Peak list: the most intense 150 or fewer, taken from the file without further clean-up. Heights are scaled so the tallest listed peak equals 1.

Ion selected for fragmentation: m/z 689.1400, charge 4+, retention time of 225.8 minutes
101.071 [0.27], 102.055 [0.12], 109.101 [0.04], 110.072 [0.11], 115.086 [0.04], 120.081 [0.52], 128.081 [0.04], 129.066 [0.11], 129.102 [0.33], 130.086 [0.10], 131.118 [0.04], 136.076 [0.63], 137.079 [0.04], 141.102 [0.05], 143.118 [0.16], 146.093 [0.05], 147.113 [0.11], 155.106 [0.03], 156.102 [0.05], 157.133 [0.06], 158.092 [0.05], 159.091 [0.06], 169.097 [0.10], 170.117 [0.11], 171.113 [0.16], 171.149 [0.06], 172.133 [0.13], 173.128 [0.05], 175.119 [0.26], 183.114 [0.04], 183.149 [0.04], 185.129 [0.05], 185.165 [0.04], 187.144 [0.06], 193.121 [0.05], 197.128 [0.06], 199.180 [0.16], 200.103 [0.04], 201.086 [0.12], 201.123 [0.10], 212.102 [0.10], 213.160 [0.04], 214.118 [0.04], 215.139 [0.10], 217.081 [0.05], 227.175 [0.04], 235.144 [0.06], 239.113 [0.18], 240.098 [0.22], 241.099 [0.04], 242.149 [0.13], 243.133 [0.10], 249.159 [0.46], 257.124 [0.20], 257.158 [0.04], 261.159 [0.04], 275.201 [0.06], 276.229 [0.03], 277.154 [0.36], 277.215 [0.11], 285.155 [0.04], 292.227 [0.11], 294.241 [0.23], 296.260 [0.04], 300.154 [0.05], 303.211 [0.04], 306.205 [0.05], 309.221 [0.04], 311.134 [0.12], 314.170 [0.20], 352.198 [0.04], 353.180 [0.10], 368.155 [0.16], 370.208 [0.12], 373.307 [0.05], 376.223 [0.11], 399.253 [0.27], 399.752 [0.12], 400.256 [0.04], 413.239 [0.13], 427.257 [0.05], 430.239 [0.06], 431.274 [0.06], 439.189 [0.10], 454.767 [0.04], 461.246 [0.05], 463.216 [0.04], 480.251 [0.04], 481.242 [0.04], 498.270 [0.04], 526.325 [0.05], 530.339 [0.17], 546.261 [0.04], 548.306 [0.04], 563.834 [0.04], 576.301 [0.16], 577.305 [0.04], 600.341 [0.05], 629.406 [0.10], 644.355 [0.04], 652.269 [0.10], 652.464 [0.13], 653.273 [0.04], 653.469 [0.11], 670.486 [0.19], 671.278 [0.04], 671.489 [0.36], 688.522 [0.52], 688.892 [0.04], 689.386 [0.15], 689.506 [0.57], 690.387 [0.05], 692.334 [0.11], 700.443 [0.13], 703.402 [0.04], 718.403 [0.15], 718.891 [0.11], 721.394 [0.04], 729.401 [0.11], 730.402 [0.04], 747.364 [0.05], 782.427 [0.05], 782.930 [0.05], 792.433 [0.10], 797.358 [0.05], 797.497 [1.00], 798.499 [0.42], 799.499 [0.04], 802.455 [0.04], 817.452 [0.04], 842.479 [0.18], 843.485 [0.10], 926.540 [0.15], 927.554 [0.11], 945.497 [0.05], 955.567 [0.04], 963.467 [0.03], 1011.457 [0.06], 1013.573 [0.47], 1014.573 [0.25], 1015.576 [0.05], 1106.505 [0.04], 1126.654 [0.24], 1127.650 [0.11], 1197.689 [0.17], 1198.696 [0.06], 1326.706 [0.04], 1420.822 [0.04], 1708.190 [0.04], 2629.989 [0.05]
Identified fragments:
175.119	y1
303.211	y2
431.274	y3
530.339	y4
629.406	y5
700.443	y6
797.497	y7
399.253	y7^2
926.540	y8
1013.573	y9
1126.654	y10
563.834	y10^2
1197.689	y11
277.154	b2
376.223	b3
576.301	b5
158.092	y1-NH3
257.158	y4-NH3^2
454.767	y8-H2O^2
718.403	y13-H2O^2
718.891	y13-NH3^2
782.427	y14-H2O^2
249.159	a2
548.306	a5
688.892	precursor^4
300.154	int. VAE
314.170	int. AEL
370.208	int. IQQ
413.239	int. VAEL
427.257	int. AELI
463.216	int. YVAE
101.071	immonium Q
102.055	immonium E
136.076	immonium Y
137.079	immonium Y isotope
399.752	y7^2 isotope
400.256	y7^2 2nd isotope
577.305	b5 isotope
782.930	y14-H2O^2 isotope
798.499	y7 isotope
799.499	y7 2nd isotope
1014.573	y9 isotope
1015.576	y9 2nd isotope
1127.650	y10 isotope
1198.696	y11 isotope
Peptide: IYVAELIQQLQQQALSEPAVVQKR selected as M+1 (prob. 90%)
Modifications: none
Formula: C123H206N34O37
Share of listed intensity explained: 43%
Protein match: Large ribosomal subunit protein bL28m (MRPL28, Q13084)
Position in protein: 229-252

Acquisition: The sample was prepared from Homo sapiens. Sample conditions: strain: HUVEC (primary human umbilical vein endothelial cells); material: endothelial cells; treatment: interleukin 1-beta; extract: nuclear protein fraction; method: label-free DDA, Q Exactive. Digested with trypsin. Frag. method: HCD.